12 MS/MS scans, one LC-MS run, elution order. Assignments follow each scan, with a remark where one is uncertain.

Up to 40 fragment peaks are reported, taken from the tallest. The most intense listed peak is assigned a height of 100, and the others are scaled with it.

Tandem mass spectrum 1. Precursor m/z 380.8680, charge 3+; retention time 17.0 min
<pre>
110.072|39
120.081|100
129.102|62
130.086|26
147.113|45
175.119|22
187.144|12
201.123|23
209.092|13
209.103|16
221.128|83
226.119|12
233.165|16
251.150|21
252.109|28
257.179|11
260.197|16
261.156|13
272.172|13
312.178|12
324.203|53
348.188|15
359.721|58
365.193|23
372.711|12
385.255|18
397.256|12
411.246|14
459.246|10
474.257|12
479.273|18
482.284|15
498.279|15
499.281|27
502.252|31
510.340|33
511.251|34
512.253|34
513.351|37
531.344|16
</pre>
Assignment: NKPDGFAVHR, very high
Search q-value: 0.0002; Species: Phaffia rhodozyma; Stretches of unproven order: N1-F6
Peak assignments:
- 175.119: y1 +R
- 312.178: y2 +H
- 411.246: y3 +V
- 482.284: y4 +A
- 226.119: b2-NH3
- 110.072: Imm-H
- 120.081: Imm-F

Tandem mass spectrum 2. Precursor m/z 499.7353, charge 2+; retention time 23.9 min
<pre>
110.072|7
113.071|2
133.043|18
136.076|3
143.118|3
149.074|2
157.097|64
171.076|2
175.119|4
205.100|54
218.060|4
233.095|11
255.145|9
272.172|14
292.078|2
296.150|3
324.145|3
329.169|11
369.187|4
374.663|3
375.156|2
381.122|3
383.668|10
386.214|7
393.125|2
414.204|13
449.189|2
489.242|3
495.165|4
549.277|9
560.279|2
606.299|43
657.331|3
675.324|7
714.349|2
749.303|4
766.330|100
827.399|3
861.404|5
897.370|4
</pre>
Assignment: HWGC[Carbamidomethyl]VSPR, high
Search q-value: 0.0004; Species: Phaffia rhodozyma; Stretches of unproven order: G3-S6
Peak assignments:
- 175.119: y1 +R
- 272.172: y2 +P
- 675.324: y6
- 861.404: y7 +W
- 324.145: b2 +HW
- 255.145: y2-NH3
- 296.150: a2
- 110.072: Imm-H
- 133.043: Imm-C(cam)
Probably co-isolated: TMC[Carbamidomethyl]GYNPR (2+), giving b2 233.095, y3 386.214, b3 393.125, y4 549.277, y5 606.299, y6 766.330, y7 897.370

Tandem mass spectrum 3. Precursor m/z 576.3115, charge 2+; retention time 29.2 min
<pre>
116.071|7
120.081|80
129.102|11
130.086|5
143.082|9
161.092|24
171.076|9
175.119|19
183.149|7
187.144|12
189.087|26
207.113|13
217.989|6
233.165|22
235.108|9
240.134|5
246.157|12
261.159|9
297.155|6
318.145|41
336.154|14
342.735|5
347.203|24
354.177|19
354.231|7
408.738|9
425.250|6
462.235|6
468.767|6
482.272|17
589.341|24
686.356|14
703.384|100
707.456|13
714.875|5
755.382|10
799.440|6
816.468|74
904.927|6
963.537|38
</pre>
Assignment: TSFLNK[GG]TAR, very high
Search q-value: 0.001; Stretches of unproven order: T1-S2
Peak assignments:
- 175.119: y1 +R
- 246.157: y2 +A
- 347.203: y3 +T
- 589.341: y4 +K[GG]
- 703.384: y5 +N
- 816.468: y6 +L
- 408.738: y6 2+
- 963.537: y7 +F
- 482.272: y7 2+
- 189.087: b2 +TS
- 336.154: b3 +F
- 686.356: y5-NH3
- 799.440: y6-NH3
- 171.076: b2-H2O
- 318.145: b3-H2O
- 161.092: a2
- 207.113: internal-SF-CO
- 233.165: internal-FL-CO
- 235.108: internal-SF
- 261.159: internal-FL
- 462.235: internal-SFLN
- 120.081: Imm-F

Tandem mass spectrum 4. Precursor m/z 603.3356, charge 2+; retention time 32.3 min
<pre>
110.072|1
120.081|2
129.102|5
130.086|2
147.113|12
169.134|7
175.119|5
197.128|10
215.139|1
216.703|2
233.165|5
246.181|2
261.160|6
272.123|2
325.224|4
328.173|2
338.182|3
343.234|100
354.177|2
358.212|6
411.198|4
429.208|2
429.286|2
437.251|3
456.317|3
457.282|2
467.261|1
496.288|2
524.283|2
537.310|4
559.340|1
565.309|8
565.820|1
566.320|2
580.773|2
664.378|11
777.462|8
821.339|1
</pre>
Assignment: EGK[GG]IVQVYR, very high
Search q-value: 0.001; Species: Phaffia rhodozyma; Stretches of unproven order: E1-K3
Peak assignments:
- 175.119: y1 +R
- 338.182: y2 +Y
- 437.251: y3 +V
- 565.309: y4 +Q
- 664.378: y5 +V
- 777.462: y6 +I
- 429.208: b3 +EGK[GG]
- 411.198: b3-H2O
- 524.283: b4-H2O

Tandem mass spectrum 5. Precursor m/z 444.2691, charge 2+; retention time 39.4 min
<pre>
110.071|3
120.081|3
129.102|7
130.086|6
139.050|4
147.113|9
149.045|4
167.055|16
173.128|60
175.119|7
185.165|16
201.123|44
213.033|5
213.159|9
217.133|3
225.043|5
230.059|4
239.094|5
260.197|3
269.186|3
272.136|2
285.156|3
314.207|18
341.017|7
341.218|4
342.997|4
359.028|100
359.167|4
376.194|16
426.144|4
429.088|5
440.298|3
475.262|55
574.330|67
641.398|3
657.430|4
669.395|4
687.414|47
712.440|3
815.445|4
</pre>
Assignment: SLIVVSNR, very high
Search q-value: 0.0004; Species: Phaffia rhodozyma; Stretches of unproven order: S1-L2, S6-N7
Peak assignments:
- 175.119: y1 +R
- 376.194: y3 +SN
- 475.262: y4 +V
- 574.330: y5 +V
- 687.414: y6 +I
- 201.123: b2 +SL
- 314.207: b3 +I
- 272.136: y2-NH3
- 359.167: y3-NH3
- 173.128: a2
- 185.165: internal-IV-CO
- 213.159: internal-IV

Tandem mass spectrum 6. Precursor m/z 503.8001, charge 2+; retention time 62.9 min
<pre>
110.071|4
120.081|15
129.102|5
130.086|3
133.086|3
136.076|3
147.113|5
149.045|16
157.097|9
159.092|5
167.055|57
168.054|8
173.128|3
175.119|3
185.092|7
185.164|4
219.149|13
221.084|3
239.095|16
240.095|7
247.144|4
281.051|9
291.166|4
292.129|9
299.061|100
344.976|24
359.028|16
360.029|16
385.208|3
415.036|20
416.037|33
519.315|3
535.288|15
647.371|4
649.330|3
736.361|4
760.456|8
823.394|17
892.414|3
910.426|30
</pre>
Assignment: FVIQTLSAK, high
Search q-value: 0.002; Stretches of unproven order: F1-V2, T5-A8
Peak assignments:
- 147.113: y1 +K
- 519.315: y5
- 647.371: y6 +Q
- 760.456: y7 +I
- 247.144: b2 +FV
- 129.102: y1-H2O
- 130.086: y1-NH3
- 219.149: a2
- 120.081: Imm-F

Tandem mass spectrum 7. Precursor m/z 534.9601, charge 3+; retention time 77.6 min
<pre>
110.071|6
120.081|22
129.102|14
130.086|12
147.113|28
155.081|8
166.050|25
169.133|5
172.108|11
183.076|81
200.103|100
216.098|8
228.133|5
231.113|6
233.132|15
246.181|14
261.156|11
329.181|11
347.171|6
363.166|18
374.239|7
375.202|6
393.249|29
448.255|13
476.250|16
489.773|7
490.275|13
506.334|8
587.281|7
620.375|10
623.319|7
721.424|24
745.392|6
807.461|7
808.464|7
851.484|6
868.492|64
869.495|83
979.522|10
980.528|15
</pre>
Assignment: IGPYHSFSAGLVIGGK, high
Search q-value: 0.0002; Species: Phaffia rhodozyma; Stretches of unproven order: G2-V12
Peak assignments:
- 147.113: y1 +K
- 261.156: y3 +GG
- 374.239: y4 +I
- 745.392: y15 2+
- 129.102: y1-H2O
- 130.086: y1-NH3
- 110.071: Imm-H
- 120.081: Imm-F

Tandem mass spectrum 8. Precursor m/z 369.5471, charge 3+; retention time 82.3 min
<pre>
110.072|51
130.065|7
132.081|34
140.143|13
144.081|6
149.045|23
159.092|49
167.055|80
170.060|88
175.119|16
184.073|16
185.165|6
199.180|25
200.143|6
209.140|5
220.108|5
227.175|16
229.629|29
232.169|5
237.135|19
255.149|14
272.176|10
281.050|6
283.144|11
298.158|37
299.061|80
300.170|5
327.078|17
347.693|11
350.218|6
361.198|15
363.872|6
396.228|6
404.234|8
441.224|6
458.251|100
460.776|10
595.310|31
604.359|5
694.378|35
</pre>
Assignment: WLIVHPWR, very high
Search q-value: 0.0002; Species: Phaffia rhodozyma; Stretches of unproven order: none
Peak assignments:
- 175.119: y1 +R
- 361.198: y2 +W
- 458.251: y3 +P
- 229.629: y3 2+
- 595.310: y4 +H
- 298.158: y4 2+
- 694.378: y5 +V
- 347.693: y5 2+
- 404.234: y6 2+ +I
- 460.776: y7 2+ +L
- 300.170: b2 +WL
- 441.224: y3-NH3
- 272.176: a2
- 363.872: parent-NH3 3+
- 199.180: internal-LI-CO
- 209.140: internal-VH-CO
- 227.175: internal-LI
- 237.135: internal-VH
- 350.218: internal-IVH
- 110.072: Imm-H
- 159.092: Imm-W

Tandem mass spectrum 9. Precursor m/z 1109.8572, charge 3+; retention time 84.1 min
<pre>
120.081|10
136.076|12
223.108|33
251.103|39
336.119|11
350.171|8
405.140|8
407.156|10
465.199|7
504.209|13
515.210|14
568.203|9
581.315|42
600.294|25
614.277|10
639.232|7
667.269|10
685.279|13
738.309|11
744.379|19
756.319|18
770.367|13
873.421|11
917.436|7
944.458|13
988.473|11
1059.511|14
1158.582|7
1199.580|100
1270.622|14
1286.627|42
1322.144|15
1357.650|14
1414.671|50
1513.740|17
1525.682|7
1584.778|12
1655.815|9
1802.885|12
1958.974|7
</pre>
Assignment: SYVDGYAPSQSDVGVFAAVGSAPSAAEYPHTAR, very high
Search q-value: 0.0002; Species: Phaffia rhodozyma; Stretches of unproven order: S1-Y2, G5-Y6, P8-V13, G14-V15, P23-A25, P29-R33
Peak assignments:
- 581.315: y5
- 744.379: y6 +Y
- 873.421: y7 +E
- 944.458: y8 +A
- 1199.580: y11 +PSA
- 600.294: y11 2+
- 1270.622: y12 +A
- 1357.650: y13 +S
- 1414.671: y14 +G
- 1513.740: y15 +V
- 1584.778: y16 +A
- 1655.815: y17 +A
- 1802.885: y18 +F
- 1958.974: y20 +GV
- 1286.627: y26 2+
- 1322.144: y27 2+ +A
- 251.103: b2 +SY
- 350.171: b3 +V
- 465.199: b4 +D
- 685.279: b6 +GY
- 756.319: b7 +A
- 1525.682: b15
- 504.209: b5-H2O
- 667.269: b6-H2O
- 738.309: b7-H2O
- 223.108: a2
- 336.119: internal-DGY
- 407.156: internal-DGYA
- 515.210: internal-PSQSD
- 614.277: internal-PSQSDV
- 120.081: Imm-F
- 136.076: Imm-Y

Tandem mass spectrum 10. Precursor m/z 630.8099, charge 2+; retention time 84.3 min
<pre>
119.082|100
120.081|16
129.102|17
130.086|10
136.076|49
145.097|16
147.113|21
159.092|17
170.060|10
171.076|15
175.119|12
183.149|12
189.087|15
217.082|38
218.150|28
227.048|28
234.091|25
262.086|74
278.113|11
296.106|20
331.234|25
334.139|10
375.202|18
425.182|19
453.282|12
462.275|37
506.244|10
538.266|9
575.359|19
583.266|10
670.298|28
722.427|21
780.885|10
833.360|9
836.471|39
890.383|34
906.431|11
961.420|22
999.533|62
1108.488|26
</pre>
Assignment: TC[Carbamidomethyl]YNFIMLAK, very high
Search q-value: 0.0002; Species: Phaffia rhodozyma; Stretches of unproven order: T1-C2
Peak assignments:
- 147.113: y1 +K
- 218.150: y2 +A
- 331.234: y3 +L
- 462.275: y4 +M
- 575.359: y5 +I
- 722.427: y6 +F
- 836.471: y7 +N
- 999.533: y8 +Y
- 262.086: b2 +TC[Carbamidomethyl]
- 129.102: y1-H2O
- 130.086: y1-NH3
- 234.091: a2
- 278.113: internal-YN
- 375.202: internal-NFI
- 425.182: internal-YNF
- 506.244: internal-NFIM
- 538.266: internal-YNFI
- 120.081: Imm-F
- 136.076: Imm-Y

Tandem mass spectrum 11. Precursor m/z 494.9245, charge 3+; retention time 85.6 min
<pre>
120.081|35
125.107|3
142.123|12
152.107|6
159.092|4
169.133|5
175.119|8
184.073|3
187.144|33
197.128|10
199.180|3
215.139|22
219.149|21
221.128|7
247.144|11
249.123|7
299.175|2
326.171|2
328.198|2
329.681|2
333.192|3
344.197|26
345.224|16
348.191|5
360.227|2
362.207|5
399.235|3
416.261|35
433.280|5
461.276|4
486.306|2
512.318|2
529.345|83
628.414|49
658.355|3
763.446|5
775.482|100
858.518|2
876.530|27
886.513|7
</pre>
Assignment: VIHTMGWPLDWK, low
Peak assignments:
- 333.192: y2 +WK
- 658.355: y5 +PLD
- 329.681: y5 2+
- 159.092: Imm-W

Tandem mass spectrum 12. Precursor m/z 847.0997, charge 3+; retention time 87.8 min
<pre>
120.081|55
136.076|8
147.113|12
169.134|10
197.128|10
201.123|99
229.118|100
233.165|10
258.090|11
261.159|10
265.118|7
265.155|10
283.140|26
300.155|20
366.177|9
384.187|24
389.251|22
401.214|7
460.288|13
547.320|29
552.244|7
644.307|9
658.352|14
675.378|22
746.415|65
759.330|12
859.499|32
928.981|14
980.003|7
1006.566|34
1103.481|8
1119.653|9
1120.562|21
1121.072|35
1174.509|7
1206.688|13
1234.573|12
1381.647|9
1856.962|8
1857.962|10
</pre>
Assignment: DIAPGQTPYDQFSLFLAQSAK[GG]K, very high
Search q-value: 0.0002; Species: Phaffia rhodozyma; Stretches of unproven order: D1-I2, P4-T7, P8-F12
Peak assignments:
- 147.113: y1 +K
- 389.251: y2 +K[GG]
- 460.288: y3 +A
- 547.320: y4 +S
- 675.378: y5 +Q
- 746.415: y6 +A
- 859.499: y7 +L
- 1006.566: y8 +F
- 1119.653: y9 +L
- 1206.688: y10 +S
- 1856.962: y15
- 928.981: y15 2+
- 1120.562: y19 2+
- 229.118: b2 +DI
- 300.155: b3 +A
- 265.155: y4-H2O 2+
- 658.352: y5-NH3
- 201.123: a2
- 233.165: internal-LF-CO
- 261.159: internal-LF
- 283.140: internal-PGQ
- 384.187: internal-PGQT
- 401.214: internal-SAK[GG]
- 644.307: internal-PGQTPY
- 120.081: Imm-F
- 136.076: Imm-Y
- 1121.072: y19 2+ isotope
- 1857.962: y15 isotope

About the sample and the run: The sample originates from Phaffia rhodozyma. The sample: strain: CBS 6938; genotype: wild type; material: cells; time: 12 h culture; extract: K-ε-GG ubiquitin remnant peptide enrichment. The peptides result from digestion with trypsin. Acquisition: HCD on Q Exactive HF-X.